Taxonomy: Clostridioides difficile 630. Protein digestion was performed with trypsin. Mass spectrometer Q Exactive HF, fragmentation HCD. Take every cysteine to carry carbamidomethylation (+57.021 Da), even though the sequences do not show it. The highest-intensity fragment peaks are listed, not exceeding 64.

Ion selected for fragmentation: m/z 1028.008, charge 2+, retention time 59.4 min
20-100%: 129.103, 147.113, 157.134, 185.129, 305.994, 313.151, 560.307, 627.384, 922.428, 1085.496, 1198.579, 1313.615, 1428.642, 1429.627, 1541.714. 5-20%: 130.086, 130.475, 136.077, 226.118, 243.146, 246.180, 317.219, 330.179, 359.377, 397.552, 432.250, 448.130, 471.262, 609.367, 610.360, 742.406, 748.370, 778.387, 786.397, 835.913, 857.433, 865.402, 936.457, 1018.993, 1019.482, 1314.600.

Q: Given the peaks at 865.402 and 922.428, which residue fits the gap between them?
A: The separation is 57.026, consistent with glycine (G) at residue mass 57.021.

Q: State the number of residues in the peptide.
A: Residues: 20.

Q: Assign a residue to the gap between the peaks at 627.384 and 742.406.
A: Gap 115.022: aspartate (D), residue mass 115.027.

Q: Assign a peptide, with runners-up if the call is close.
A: AISNKLDDLYGSSMGADAVK [99%]

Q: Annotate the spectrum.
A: 129.103 is y1-H2O, 130.086 is y1-NH3, 136.077 is imm. Y, 147.113 is y1, 157.134 is a2, 185.129 is b2, 243.146 is internal-NK, 246.180 is y2, 317.219 is y3, 330.179 is internal-SNK, 432.250 is y4, 560.307 is y6, 609.367 is b6-H2O, 610.360 is b6-NH3, 627.384 is b6, 742.406 is b7, 748.370 is b14++, 778.387 is y8, 857.433 is b8, 865.402 is y9, 922.428 is y10, 1018.993 is precursor-H2O++, 1019.482 is precursor-NH3++, 1085.496 is y11, 1198.579 is y12, 1313.615 is y13, 1428.642 is y14, 1541.714 is y15

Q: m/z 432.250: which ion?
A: m/z 432.250, ion y4, the last 4 residues (DAVK), charge 1+.

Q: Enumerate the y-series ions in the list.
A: y1, y2, y3, y4, y6, y8, y9, y10, y11, y12, y13, y14 and y15.

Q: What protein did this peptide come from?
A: Peptidase, M16 family (CD630_26610, Q182Z5), residues 64 to 83.